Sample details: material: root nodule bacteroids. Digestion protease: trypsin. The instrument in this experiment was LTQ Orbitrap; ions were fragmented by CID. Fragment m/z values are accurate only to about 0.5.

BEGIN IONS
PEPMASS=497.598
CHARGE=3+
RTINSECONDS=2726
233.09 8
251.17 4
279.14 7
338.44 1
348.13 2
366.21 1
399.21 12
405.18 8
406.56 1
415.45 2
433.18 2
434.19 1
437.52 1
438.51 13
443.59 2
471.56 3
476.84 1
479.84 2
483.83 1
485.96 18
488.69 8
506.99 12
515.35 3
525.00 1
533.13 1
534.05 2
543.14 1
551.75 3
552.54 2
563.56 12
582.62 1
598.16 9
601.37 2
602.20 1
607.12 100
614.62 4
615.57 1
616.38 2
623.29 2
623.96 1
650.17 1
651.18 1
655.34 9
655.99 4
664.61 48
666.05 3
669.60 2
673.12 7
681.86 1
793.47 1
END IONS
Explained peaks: 515.35 y5; 438.51 y8^2 +GRF; 506.99 y9^2 +H; 563.56 y10^2 +I; 607.12 y11^2 +S; 664.61 y12^2 +D; 279.14 b2 +YD; 616.38 b5 +SIH; 488.69 b8^2 +GRF; 623.29 b11^2 +PAT; 348.13 b3-18; 479.84 b8-18^2; 251.17 a2; 598.16 y11-18^2 or b5-18; 655.34 b6-18 or y12-18^2
Shortlist: {"YDSIHGRFPATVK": "confident"}
Modifications: none | Monoisotopic mass: 1489.7678 Da | Matched intensity: 69% | Cleavages seen: 7 of 12 | Source protein: Glyceraldehyde-3-phosphate dehydrogenase (gap, A0A2L1D359) | Location: 49-61 | Protein's organism: Rhizobium leguminosarum | Precursor neutral mass: 1489.772 Da